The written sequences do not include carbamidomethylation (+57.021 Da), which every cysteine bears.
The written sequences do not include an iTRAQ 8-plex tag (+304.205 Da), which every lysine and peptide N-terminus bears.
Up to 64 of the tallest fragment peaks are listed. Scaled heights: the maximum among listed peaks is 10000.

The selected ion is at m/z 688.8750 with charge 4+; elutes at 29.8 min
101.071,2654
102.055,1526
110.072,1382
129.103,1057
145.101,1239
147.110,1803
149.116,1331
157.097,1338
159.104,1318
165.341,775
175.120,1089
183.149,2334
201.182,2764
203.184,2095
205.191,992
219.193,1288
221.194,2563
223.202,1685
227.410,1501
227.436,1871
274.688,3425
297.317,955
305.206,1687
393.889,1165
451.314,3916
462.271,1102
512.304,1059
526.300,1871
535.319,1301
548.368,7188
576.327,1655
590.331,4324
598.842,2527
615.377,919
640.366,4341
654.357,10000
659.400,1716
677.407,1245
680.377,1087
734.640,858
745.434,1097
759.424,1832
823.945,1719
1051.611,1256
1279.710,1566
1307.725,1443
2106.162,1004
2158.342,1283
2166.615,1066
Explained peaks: 451.314 y(1) +K; 548.368 y(2) +P; 274.688 y(2)++; 677.407 y(3) +E; 615.377 b(3) +GPR; 462.271 b(6)++ +PPN; 1051.611 b(7) +Q; 526.300 b(7)++; 590.331 b(8)++ +Q; 1307.725 b(9) +Q; 654.357 b(9)++; 759.424 b(11)++ +PI; 823.945 b(12)++ +E; 659.400 y(3)-H2O; 1279.710 a(9); 129.103 internal GV-CO; 157.097 internal GV; 101.071 imm Q; 102.055 imm E
Best candidate: GPRPPNQQQPIEGTDGVEPK
Confidence: 0.99
Competing matches: none
PTMs: only the fixed ones
Calculated monoisotopic mass: 2751.4765 Da
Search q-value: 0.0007
Residues whose order the peaks leave open: G1-R3, P4-N6, P10-I11, G13-V17

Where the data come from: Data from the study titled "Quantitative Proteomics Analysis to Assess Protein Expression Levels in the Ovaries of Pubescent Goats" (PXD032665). The sample under study is from Capra hircus. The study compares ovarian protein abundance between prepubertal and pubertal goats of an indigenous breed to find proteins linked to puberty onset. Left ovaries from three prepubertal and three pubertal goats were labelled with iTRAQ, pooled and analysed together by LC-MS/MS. Sample conditions: strain: Anhui white goat; material: ovary; itraq mix: prepubertal and pubertal ovaries. The digest was prepared with trypsin. MS used: Q Exactive HF.